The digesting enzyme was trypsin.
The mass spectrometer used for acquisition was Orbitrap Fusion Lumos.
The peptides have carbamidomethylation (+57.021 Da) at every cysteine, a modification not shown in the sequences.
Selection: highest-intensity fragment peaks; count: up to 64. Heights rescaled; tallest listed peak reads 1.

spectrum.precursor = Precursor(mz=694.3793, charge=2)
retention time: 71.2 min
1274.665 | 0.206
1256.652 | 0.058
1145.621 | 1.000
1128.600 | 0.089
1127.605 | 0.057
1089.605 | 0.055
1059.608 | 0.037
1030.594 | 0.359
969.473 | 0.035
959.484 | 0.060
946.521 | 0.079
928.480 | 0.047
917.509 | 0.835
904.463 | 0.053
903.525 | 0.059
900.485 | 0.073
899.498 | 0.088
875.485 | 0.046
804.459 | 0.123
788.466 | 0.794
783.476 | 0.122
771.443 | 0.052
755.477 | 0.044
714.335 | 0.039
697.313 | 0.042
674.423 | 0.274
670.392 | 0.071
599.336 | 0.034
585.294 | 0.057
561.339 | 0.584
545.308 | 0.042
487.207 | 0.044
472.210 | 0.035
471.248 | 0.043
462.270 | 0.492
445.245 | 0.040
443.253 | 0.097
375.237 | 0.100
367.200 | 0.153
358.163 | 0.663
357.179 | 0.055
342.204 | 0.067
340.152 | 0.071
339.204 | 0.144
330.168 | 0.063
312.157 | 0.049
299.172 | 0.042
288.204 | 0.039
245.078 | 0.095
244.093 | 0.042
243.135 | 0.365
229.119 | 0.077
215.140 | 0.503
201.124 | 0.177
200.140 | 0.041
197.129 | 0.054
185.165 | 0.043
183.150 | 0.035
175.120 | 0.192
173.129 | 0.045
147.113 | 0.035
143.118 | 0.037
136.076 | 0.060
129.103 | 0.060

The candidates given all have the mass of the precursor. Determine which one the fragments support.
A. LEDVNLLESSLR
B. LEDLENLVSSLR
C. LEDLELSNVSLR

Choice B (LEDLENLVSSLR).

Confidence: 0.99
Ions assigned: 173.129: internal-SL-CO, 175.120: y1, 201.124: internal-SL, 215.140: a2, 229.119: internal-DL, 243.135: b2, 244.093: internal-EN, 245.078: internal-ED, 288.204: y2, 330.168: a3, 340.152: b3-H2O, 357.179: internal-LEN, 358.163: b3, 375.237: y3, 443.253: a4, 445.245: y4-NH3, 462.270: y4, 471.248: b4, 472.210: internal-DLEN, 487.207: internal-EDLE, 561.339: y5, 674.423: y6, 697.313: b6-NH3, 714.335: b6, 771.443: y7-NH3, 788.466: y7, 899.498: y8-H2O, 900.485: y8-NH3, 917.509: y8, 1030.594: y9, 1127.605: y10-H2O, 1128.600: y10-NH3, 1145.621: y10, 1256.652: y11-H2O, 1274.665: y11